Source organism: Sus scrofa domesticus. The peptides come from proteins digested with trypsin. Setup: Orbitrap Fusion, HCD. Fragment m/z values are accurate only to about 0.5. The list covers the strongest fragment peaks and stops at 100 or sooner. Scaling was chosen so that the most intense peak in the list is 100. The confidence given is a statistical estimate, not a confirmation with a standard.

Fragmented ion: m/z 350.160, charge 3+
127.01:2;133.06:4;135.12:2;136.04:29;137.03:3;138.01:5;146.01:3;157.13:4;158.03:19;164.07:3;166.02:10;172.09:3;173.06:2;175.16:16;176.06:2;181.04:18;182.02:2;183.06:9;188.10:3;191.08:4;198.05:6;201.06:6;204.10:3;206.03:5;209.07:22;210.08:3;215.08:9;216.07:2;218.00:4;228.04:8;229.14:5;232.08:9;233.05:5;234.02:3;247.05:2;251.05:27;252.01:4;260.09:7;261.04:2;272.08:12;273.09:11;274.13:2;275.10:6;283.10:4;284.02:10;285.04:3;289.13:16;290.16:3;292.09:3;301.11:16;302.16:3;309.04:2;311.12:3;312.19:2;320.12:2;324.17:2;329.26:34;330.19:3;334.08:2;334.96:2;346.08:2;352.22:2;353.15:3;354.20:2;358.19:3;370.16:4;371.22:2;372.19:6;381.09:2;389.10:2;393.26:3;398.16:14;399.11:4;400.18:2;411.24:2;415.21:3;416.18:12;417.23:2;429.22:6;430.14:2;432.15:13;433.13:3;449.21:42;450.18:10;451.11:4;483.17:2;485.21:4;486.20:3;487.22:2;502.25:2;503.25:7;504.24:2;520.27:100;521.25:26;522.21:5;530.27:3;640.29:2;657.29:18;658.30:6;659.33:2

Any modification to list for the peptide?
Yep: carbamidomethylation on C6.

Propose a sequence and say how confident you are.
  LDYHAC(cam)GGR (prob. 0.99)

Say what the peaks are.
136.04: imm(Y); 175.16: y1; 215.08: y2-NH3; 232.08: y2; 289.13: y3; 301.11: b5++; 329.26: y6++; 432.15: y4-NH3; 433.13: y4-NH3 M+1; 449.21: y4; 450.18: y4 M+1; 520.27: y5; 521.25: y5 M+1; 657.29: y6; 658.30: y6 M+1

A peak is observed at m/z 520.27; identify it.
Assignment for m/z 520.27: y5, i.e. the last 5 residues (ACGGR), charge 1+.

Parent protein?
Major seminal plasma glycoprotein PSP-I (P35495), residues 25 to 33 (shared; other genes: 6).